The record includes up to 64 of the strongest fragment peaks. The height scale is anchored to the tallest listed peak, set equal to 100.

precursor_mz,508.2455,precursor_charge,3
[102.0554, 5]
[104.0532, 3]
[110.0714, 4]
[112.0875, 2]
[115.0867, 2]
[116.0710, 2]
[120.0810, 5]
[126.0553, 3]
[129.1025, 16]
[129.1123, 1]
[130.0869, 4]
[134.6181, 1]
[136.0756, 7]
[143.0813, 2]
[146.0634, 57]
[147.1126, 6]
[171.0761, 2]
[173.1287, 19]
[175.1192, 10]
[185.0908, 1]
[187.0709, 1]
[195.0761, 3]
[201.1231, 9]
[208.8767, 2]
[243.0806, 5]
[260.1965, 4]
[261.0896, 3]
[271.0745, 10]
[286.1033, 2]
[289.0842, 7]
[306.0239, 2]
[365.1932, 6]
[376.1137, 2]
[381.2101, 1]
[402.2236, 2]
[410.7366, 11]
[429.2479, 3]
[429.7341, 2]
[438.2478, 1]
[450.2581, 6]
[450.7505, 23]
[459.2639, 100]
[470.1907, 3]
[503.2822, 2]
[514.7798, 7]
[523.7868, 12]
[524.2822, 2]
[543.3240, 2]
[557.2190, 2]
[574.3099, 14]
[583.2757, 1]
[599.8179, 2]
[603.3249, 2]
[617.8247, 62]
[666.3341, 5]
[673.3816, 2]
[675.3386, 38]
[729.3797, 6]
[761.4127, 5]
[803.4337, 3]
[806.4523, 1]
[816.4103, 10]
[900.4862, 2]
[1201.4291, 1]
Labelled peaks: none made
Ranking: no peptide assigned
Measured neutral mass: 1521.715 Da

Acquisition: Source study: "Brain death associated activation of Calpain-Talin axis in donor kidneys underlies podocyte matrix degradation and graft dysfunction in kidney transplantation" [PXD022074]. Species of origin: Homo sapiens. Experimental condition: run type: fraction series; material: kidney cortex biopsy, pooled; fraction: gel slice 14. Proteolytic enzyme: trypsin. These spectra were measured on Q Exactive HF.